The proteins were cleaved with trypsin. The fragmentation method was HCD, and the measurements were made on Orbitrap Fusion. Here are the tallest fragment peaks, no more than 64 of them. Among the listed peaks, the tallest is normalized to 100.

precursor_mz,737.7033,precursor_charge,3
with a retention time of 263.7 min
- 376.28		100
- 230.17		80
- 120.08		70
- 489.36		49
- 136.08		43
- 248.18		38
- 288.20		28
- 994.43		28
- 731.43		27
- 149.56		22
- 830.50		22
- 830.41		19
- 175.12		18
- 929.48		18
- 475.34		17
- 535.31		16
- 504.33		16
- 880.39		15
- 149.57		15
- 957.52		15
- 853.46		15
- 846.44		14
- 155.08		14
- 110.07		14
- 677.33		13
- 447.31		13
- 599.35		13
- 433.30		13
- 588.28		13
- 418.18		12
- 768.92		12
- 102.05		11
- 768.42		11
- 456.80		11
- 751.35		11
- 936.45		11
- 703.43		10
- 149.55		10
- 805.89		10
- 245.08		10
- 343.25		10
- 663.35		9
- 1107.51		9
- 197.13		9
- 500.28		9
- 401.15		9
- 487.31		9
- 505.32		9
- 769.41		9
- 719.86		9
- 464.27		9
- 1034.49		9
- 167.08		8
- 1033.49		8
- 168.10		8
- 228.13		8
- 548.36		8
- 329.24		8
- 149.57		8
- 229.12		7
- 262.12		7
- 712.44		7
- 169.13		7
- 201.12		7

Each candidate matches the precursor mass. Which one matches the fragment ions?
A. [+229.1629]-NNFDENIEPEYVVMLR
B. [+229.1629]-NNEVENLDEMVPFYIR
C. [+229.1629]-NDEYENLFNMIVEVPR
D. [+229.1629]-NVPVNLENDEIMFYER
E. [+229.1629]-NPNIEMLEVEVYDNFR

C

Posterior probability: 99%
Explained peaks:
imm. E: 102.05
imm. F: 120.08
imm. Y: 136.08
y1: 175.12
intact tag: 230.17
y4: 500.28
b3: 588.28
y5: 599.35
y6: 712.44
b4: 751.35
b5: 880.39
y8: 957.52
b6: 994.43
b7: 1107.51
Likely co-fragmented peptide: [+229.1629]-FSAPVVPSSFNFGGPAPGMN (3+), giving y4 418.18, b2 464.27, b3 535.31, b5 731.43, b6 830.50